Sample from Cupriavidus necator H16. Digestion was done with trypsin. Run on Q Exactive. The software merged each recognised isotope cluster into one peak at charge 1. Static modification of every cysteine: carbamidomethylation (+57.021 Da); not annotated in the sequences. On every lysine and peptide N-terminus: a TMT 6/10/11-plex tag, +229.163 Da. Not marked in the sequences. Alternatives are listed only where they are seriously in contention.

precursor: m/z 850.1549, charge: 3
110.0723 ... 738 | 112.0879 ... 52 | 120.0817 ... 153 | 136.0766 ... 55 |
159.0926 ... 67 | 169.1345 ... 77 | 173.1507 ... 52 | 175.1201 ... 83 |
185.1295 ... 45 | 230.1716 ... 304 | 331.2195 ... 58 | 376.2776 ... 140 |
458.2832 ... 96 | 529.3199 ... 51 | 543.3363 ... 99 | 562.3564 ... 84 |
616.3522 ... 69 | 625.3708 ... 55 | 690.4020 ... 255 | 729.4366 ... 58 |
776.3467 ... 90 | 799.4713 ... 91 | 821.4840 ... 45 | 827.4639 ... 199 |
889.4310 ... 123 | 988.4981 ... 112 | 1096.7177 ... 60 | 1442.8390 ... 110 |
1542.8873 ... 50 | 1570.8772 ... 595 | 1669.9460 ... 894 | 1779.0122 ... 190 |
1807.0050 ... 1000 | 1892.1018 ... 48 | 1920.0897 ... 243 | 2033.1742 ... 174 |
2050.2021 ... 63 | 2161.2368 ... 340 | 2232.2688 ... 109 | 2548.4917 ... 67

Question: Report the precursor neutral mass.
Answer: 2547.443 Da, found by subtracting 1.00728 from the m/z and multiplying the difference by 3.

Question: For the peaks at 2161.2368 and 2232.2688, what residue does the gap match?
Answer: Here the gap is 71.0320, a match for alanine (A) with its residue mass of 71.0371.

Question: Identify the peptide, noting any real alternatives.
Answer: LDAPLKETDEVHILQALAGG, confident

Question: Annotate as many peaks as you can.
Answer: [(458.2832, "b2"), (529.3199, "b3"), (1096.7177, "b6"), (1570.8772, "b10"), (1669.9460, "b11"), (1807.0050, "b12"), (1920.0897, "b13"), (2033.1742, "b14"), (2161.2368, "b15"), (2232.2688, "b16"), (1542.8873, "a10"), (1779.0122, "a12"), (1892.1018, "a13"), (185.1295, "AL internal"), (110.0723, "immonium H"), (230.1716, "cleaved tag")]